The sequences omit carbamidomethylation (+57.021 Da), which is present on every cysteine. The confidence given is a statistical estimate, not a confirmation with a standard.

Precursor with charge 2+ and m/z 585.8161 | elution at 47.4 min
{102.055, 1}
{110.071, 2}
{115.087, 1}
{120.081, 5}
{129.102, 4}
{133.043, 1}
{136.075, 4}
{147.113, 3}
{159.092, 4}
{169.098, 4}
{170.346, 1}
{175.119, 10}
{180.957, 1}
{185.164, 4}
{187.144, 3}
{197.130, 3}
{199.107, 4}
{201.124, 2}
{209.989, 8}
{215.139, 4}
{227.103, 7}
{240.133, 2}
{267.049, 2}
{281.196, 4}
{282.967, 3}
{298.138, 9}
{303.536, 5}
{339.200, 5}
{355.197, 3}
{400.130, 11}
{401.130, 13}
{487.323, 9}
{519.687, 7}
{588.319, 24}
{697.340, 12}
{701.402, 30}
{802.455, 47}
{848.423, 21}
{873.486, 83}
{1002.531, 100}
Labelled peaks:
175.119: y1
588.319: y5
701.402: y6
802.455: y7
873.486: y8
1002.531: y9
169.098: b2
298.138: b3
697.340: b8
187.144: internal TL-CO
199.107: internal PE-CO
215.139: internal TL
227.103: internal PE
102.055: Imm-E
159.092: Imm-W
Likeliest peptide: APEATLGGLWR
Estimated confidence: 99%
Modified residues: none
Monoisotopic mass: 1169.6193 Da
Explained intensity: 73%
Source protein: Guanine nucleotide-binding protein subunit beta-like protein (CHLRE_12g495650v5, A0A2K3D224)
Taxon: Chlamydomonas reinhardtii
Observed mass: 1169.618 Da
Residues the ladder does not order: A1-P2, L9-W10

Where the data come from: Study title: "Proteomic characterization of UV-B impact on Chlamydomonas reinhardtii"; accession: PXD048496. Derived from Chlamydomonas reinhardtii. Sample details: material: cells, membrane-enriched pellet; treatment: control (UV-B blocked); time: 16 h; medium: High Salt Medium. Proteolysis was carried out with trypsin. Which instrument? Q Exactive HF.